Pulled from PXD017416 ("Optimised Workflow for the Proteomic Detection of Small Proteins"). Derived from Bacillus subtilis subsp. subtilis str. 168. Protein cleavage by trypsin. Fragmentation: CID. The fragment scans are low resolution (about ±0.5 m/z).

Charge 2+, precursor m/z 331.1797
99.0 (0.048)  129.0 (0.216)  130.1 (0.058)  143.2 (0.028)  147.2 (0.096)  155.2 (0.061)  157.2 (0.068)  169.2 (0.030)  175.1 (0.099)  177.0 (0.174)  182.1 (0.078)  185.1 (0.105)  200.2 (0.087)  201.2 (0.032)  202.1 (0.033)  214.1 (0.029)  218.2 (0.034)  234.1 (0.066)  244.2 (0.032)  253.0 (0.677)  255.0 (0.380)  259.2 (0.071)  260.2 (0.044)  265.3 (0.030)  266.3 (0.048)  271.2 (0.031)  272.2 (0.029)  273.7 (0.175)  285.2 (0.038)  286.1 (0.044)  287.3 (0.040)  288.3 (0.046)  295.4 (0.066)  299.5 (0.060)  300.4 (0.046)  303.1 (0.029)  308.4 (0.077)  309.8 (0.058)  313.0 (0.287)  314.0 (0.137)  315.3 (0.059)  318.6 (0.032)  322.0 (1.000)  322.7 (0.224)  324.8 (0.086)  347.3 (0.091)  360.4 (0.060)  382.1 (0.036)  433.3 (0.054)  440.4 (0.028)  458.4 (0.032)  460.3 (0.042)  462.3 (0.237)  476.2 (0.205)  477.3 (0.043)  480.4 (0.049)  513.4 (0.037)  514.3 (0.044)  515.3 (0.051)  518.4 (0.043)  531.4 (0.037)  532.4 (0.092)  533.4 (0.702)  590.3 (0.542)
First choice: AGADLSK
Conf.: confident
Runners-up: none
PTMs: none | Calculated monoisotopic mass: 660.3443 Da | Error: +0.9 ppm | Cleavages seen: 5 of 6 | Taxon: Bacillus subtilis | Order not shown by the fragments: L5-S6
Matched peaks: 129.0: b2 | 147.2: y1 | 182.1: b3-H2O | 200.2: b3 | 322.0: precursor-H2O++ | 347.3: y3 | 462.3: y4 | 533.4: y5 | 590.3: y6